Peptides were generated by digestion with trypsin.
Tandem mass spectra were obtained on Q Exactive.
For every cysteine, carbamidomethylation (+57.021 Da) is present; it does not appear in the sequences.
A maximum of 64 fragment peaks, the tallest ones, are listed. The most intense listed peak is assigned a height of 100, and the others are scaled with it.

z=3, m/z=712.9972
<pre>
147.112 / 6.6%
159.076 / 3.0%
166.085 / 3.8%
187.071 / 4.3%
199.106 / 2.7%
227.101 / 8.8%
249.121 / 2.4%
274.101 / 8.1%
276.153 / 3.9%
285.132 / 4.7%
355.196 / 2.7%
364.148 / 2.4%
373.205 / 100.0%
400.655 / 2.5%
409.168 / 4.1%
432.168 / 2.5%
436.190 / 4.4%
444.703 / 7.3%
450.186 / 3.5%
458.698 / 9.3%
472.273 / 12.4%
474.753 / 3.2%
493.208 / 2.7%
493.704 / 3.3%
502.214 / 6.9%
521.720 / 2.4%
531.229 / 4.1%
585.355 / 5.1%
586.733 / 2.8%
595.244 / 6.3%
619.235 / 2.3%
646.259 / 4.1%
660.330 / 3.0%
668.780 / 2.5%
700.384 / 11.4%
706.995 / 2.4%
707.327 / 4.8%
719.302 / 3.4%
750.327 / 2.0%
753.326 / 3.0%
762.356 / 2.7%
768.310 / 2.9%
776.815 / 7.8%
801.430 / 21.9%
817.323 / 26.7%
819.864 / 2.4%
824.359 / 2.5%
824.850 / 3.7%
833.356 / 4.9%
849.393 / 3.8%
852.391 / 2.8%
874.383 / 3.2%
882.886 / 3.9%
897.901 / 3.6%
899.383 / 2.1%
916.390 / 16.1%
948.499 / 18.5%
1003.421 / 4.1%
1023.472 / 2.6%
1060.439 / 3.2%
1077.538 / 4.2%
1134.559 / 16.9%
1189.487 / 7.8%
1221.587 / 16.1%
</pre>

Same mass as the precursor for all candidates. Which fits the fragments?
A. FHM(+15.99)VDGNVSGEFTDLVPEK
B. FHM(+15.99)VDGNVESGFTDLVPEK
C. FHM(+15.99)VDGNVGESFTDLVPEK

A - FHM(+15.99)VDGNVSGEFTDLVPEK. Matches among the b and y ions: 30 for A, 25 for B and 25 for C.

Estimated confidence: almost certain
Peak labels: 373.205: y3 | 817.323: b7 | 801.430: y7 | 948.499: y8 | 1134.559: y10 | 1221.587: y11 | 916.390: b8 | 472.273: y4 | 700.384: y6 | 458.698: b8^2 | 227.101: int(PE) | 274.101: int(SGE) | 1189.487: b11 | 776.815: b14^2 | 502.214: b9^2 | 147.112: y1 | 595.244: b11^2 | 585.355: y5 | 833.356: b15^2 | 707.327: p-NH3^3 | 285.132: b2 | 187.071: int(GE) | 1077.538: y9 | 409.168: b7^2 | 531.229: b4 | 646.259: b5 | 1003.421: b9 | 882.886: b16^2 | 276.153: y2 | 824.850: b15-NH3^2 | 450.186: b8-NH3^2 | 719.302: b13^2 | 493.704: b9-NH3^2 | 1060.439: b10 | 474.753: y8^2 | 874.383: b16-NH3^2 | 753.326: b7-CH4SO | 159.076: int(GE-CO) | 768.310: b14-NH3^2 | 852.391: b8-CH4SO | 586.733: b11-NH3^2 | 355.196: y3-H2O | 493.208: b9-H2O^2 | 199.106: int(PE-CO) | 432.168: b3 | 668.780: b12^2 | 824.359: b15-H2O^2 | 400.655: b7-NH3^2 | 364.148: int(FTD) | 249.121: int(FT) | 706.995: p-H2O^3 | 521.720: b10-H2O^2